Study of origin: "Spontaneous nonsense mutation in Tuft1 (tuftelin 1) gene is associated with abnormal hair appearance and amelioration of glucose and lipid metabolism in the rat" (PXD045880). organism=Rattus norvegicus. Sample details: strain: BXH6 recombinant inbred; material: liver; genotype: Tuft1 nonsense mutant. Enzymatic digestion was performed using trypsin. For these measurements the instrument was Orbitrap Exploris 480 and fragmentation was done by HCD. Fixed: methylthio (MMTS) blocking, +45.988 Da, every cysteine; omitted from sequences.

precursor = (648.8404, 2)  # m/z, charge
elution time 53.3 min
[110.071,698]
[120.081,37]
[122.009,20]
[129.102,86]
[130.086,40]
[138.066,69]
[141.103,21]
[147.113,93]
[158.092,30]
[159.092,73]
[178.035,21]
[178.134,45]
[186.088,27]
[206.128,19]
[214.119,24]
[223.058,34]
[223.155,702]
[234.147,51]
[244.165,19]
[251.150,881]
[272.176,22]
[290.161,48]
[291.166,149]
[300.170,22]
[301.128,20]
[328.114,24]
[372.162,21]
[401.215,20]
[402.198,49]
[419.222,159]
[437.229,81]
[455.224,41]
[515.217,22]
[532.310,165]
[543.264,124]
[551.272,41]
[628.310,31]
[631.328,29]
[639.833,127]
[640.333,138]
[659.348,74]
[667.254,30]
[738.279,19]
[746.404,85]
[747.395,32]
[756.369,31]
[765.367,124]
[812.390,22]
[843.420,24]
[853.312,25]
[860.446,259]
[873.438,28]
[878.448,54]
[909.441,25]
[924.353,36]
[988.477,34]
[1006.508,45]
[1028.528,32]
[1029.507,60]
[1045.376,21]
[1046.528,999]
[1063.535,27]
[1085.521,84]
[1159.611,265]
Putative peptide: HLWNVDLQGSK, probability 99%
Error: +3.1 ppm; Share of listed intensity explained: 83%; Bond coverage: 9 of 10; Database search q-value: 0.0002; Protein match: Argininosuccinate lyase (Asl, P20673); Organism: Rattus norvegicus; Stretches of unproven order: V5-D6
Fragment assignments:
imm H	110.07
y1-H2O	129.10
y1-NH3	130.09
y1	147.11
internal QG-CO	158.09
imm W	159.09
internal QG	186.09
internal NV	214.12
a2	223.16
y2	234.15
b2	251.15
internal LW-CO	272.18
y3	291.17
internal LW	300.17
internal WN	301.13
y4-H2O	401.22
y4-NH3	402.20
y4	419.22
b3	437.23
y5	532.31
b4	551.27
precursor-H2O^2	639.83
precursor-H2O^2 M+1	640.33
y7	746.40
b6	765.37
y8-NH3	843.42
y8	860.45
b7	878.45
b8	1006.51
y9-NH3	1029.51
y9	1046.53
b9	1063.54
y10	1159.61